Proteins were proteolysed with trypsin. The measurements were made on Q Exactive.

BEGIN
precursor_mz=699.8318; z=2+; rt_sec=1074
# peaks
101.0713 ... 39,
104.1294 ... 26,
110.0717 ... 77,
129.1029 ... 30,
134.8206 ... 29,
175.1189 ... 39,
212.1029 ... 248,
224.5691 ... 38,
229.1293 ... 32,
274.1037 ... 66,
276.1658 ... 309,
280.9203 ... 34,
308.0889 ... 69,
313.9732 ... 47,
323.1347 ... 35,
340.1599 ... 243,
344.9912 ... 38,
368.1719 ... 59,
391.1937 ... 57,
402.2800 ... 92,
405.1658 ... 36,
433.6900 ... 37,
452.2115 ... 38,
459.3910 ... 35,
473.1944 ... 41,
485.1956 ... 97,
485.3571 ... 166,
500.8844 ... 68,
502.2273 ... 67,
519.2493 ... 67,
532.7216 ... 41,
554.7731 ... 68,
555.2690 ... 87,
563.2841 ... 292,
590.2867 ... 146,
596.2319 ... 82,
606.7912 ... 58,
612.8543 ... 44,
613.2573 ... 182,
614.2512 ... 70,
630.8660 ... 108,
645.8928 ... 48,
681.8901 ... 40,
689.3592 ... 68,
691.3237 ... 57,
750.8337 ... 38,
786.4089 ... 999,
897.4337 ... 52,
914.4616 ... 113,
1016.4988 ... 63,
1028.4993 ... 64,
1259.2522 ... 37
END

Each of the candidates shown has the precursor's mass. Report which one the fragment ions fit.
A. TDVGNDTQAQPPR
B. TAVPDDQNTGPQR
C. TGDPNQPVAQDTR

TGDPNQPVAQDTR, option C.

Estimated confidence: confident
Annotation:
ion	m/z
Imm-Q	101.0713
y1	175.1189
int PN	212.1029
b3	274.1037
y2	276.1658
int PNQ	340.1599
y3	391.1937
b5	485.1956
y4-NH3	502.2273
y4	519.2493
y10-NH3 2+	554.7731
y10 2+	563.2841
y5	590.2867
b6-NH3	596.2319
b6	613.2573
y6	689.3592
precursor-NH3 2+	691.3237
y7	786.4089
y8-NH3	897.4337
y8	914.4616
y9	1028.4993